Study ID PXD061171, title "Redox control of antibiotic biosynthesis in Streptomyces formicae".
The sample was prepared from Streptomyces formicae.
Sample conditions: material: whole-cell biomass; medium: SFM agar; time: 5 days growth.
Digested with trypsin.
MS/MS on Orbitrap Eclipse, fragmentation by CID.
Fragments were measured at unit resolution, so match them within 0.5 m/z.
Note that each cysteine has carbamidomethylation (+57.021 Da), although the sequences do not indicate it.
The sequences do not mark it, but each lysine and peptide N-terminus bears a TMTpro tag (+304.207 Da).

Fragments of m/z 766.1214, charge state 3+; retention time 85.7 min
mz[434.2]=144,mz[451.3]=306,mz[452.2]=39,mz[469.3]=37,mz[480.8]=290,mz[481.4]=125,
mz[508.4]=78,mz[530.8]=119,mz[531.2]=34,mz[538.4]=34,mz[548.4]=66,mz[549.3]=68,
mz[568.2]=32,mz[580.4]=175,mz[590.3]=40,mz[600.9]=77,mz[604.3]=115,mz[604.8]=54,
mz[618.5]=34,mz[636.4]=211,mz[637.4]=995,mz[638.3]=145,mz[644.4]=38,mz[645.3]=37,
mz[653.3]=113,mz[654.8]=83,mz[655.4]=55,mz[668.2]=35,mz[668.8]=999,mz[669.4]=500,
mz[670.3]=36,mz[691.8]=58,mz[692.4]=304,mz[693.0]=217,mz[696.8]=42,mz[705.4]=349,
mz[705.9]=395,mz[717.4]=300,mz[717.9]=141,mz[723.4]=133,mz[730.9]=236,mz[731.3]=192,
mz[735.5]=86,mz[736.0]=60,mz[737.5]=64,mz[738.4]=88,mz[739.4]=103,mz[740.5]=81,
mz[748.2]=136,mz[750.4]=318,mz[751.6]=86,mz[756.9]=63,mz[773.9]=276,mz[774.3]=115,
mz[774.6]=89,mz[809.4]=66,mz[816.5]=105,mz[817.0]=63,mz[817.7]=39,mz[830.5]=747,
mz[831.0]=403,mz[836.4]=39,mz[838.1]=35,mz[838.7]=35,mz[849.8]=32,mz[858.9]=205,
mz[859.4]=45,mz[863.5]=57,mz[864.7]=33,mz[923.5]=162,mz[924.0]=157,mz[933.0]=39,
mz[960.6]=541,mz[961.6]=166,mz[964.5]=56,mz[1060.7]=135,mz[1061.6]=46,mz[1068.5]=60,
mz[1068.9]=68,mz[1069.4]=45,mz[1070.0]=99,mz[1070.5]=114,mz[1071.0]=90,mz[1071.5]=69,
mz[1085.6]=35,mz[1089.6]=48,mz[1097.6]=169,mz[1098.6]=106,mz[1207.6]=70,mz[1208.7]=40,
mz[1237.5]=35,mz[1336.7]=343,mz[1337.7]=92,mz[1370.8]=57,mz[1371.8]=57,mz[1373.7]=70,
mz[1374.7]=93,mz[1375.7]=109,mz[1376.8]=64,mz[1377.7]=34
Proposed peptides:
1. RQTISAVFEPLIGEK	almost certain, 99%
Error: -1.0 ppm
Bond coverage: 8 of 14
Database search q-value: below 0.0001
From protein: High-affinity choline uptake protein BetT (KY5_7110, A0A291QKN2)
Organism: Streptomyces formicae
Precursor neutral mass: 2295.342 Da
Matched peaks: y1 at 451.3, y1 iso1 at 452.2, y6++ at 480.8, b7++ at 530.8, y2 at 580.4, b8++ at 604.3, y3 at 637.4, y3 iso1 at 638.3, b9++ or y9++ at 668.8, b10++ at 717.4, y11-H2O++ at 738.4, y4 at 750.4, y4 iso1 at 751.6, b11++ at 773.9, b12++ at 830.5, b13++ at 858.9, y5 at 863.5, y5 iso1 at 864.7, b14++ at 923.5, y6 at 960.6, b7 at 1060.7, b7 iso1 at 1061.6, y7 at 1089.6, b8 at 1207.6, b8 iso1 at 1208.7, b9 at 1336.7, b9 iso1 at 1337.7